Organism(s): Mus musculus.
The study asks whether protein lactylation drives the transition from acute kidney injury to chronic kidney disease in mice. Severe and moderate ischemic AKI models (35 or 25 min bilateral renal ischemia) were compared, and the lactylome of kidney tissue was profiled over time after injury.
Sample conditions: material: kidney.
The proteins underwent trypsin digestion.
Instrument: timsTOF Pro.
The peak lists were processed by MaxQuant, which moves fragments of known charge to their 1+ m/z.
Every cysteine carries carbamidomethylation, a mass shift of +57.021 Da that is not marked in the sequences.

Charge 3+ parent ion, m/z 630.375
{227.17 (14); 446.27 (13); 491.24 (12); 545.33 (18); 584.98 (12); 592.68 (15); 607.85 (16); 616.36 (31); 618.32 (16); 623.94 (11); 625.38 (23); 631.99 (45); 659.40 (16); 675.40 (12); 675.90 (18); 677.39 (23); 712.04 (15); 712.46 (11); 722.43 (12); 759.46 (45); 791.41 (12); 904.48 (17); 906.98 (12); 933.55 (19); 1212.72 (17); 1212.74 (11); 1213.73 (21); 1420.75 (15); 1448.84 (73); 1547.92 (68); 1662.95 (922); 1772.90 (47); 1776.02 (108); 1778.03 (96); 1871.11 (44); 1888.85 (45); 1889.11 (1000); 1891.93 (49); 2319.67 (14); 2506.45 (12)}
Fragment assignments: 446.27 y4; 545.33 y5 +V; 759.46 y7 +TL; 1212.72 y11; 675.40 y12(2+) +H; 1448.84 y13 +V; 1547.92 y14 +V; 1662.95 y15 +D; 1776.02 y16 +L; 592.68 y16(3+); 227.17 b2 +LL; 677.39 b6; 616.36 b11(2+); 722.43 b13(2+) +LV; 607.85 b11-NH3(2+); 1889.11 precursor; 1213.73 y11 iso1
Candidate peptides:
- LLDVVHPAAK[+86.0368]TLVDIAK (85%)
- something else (15%)
Calculated monoisotopic mass: 1888.1033 Da; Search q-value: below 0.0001; Protein: T-complex protein 1 subunit eta (Cct7, P80313); Residues: 68-84; Taxon: Mus musculus; Measured neutral mass: 1888.103 Da; Order not fixed by the main ion series: P7-K10, D14-K17